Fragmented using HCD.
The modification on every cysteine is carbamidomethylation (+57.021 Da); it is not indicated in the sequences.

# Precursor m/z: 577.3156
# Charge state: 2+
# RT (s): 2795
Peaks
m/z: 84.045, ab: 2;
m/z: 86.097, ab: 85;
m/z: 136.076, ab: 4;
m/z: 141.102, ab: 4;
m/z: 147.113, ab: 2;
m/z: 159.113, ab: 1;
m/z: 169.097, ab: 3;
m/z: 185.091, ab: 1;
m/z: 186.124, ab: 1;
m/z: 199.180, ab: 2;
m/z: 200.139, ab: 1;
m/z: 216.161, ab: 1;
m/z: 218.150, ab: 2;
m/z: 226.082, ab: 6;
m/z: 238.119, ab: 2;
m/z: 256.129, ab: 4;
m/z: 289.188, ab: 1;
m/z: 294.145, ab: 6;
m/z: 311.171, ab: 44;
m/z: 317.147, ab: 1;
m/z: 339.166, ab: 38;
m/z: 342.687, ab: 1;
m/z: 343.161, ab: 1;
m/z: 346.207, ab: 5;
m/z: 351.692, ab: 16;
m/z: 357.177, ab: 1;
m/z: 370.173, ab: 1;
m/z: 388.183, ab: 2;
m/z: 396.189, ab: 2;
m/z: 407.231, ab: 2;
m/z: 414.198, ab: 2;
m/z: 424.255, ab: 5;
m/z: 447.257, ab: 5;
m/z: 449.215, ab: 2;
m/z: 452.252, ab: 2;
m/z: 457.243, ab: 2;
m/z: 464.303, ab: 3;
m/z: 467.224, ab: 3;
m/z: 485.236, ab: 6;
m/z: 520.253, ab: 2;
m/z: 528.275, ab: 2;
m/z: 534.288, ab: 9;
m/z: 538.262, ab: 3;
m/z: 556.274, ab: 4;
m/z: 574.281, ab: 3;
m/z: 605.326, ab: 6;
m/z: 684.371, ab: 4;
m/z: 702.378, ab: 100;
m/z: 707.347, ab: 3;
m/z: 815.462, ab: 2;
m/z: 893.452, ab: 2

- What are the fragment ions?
  - y1 +K, 147.113
- y2 +A, 218.150
- y3 +A, 289.188
- y4 +G, 346.207
- y5 +T, 447.257
- y6 +S, 534.288
- y7 +A, 605.326
- y8 +P, 702.378
- y8 2+, 351.692
- y9 +I, 815.462
- b2 +[Gln->pyro-Glu]-QN, 226.082
- b3 +I, 339.166
- b4 +I, 452.252
- y2-H2O, 200.139
- y8-H2O, 684.371
- y8-H2O 2+, 342.687
- a1, 84.045
- a3, 311.171
- a4, 424.255
- int(PA-CO), 141.102
- int(PA), 169.097
- int(PAS-H2O), 238.119
- int(PAS), 256.129
- int(ASTG), 317.147
- int(PAST), 357.177
- int(PASTG), 414.198
- int(PASTGA), 485.236
- imm. L/I, 86.097

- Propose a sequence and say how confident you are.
  [Gln->pyro-Glu]-QNIIPASTGAAK
Est. probability: 0.99